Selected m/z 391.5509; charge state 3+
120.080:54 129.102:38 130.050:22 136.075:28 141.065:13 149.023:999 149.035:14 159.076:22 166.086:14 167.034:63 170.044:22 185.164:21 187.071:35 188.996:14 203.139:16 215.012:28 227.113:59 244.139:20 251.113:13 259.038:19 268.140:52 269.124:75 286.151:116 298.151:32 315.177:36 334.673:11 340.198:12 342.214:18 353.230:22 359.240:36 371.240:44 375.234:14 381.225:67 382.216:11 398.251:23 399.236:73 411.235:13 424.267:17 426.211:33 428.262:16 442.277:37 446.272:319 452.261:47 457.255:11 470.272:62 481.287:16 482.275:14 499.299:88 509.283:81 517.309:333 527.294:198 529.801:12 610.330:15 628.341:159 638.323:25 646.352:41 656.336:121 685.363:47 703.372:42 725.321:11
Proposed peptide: ERIAGEASRLA
Est. probability: 99%
Also possible: -
Modified residues: none
Chemical formula: C48H85N17O17
Cleavages seen: 8 of 10
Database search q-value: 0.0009
Neutral mass: 1171.631 Da
Cleavage: one end was not made by the enzyme
Fragment assignments:
| m/z | ion |
|---|---|
| 141.065 | int(AS-H2O) |
| 159.076 | int(AS) |
| 187.071 | int(GE) |
| 203.139 | y(2) |
| 244.139 | int(SR) |
| 268.140 | b(2)-H2O |
| 269.124 | b(2)-NH3 |
| 286.151 | b(2) |
| 315.177 | int(ASR) |
| 342.214 | y(3)-NH3 |
| 359.240 | y(3) |
| 371.240 | a(3) |
| 381.225 | b(3)-H2O |
| 398.251 | int(RIAG) |
| 399.236 | b(3) |
| 428.262 | y(4)-H2O |
| 442.277 | a(4) |
| 446.272 | y(4) |
| 452.261 | b(4)-H2O |
| 470.272 | b(4) |
| 499.299 | y(5)-H2O |
| 509.283 | b(5)-H2O |
| 517.309 | y(5) |
| 527.294 | b(5) |
| 628.341 | y(6)-H2O |
| 638.323 | b(6)-H2O |
| 646.352 | y(6) |
| 656.336 | b(6) |
| 685.363 | y(7)-H2O |
| 703.372 | y(7) |

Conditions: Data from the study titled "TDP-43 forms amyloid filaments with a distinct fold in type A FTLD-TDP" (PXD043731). In terms of species, the sample is from Homo sapiens. Protein digestion was performed with chymotrypsin. Instrument: Orbitrap Eclipse (fragmentation by HCD).